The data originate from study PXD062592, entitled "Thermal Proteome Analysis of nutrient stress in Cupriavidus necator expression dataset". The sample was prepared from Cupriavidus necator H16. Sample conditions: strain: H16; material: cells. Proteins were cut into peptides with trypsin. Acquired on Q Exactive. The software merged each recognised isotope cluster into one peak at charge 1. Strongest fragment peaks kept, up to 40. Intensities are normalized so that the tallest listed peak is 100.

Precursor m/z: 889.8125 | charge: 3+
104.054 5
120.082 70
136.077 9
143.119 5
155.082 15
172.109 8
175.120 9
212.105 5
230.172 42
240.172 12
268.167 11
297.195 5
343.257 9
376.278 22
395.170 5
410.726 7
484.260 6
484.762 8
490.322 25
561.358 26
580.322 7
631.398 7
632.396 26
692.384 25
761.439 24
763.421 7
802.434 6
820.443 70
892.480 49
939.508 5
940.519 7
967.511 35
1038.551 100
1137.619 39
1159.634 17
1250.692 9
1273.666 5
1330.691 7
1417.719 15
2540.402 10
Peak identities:
immonium M 104.054
immonium F 120.082
internal-GP 155.082
internal-GGP 212.105
whole tag 230.172
internal-PGI 268.167
b1 343.257
y1 376.278
b2 490.322
y3 561.358
y9++ 580.322
y4 632.396
b4 692.384
y5 761.439
b5 763.421
b6-H2O 802.434
b6 820.443
y6 892.480
b7 967.511
b8 1038.551
b9 1137.619
y9 1159.634
b10 1250.692
y12 1330.691
Call: [+229.1629]-LFSDAGFAVISGGGPGIMEAANK[+229.1629]
Reliability: 99%
Elemental formula: C114[13C]8H193N27[15N]2O35S
Theoretical neutral mass: 2666.4144 Da
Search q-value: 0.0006
Neutral mass: 2666.416 Da
Order not fixed by the main ion series: S3-D4, P15-I17, A21-N22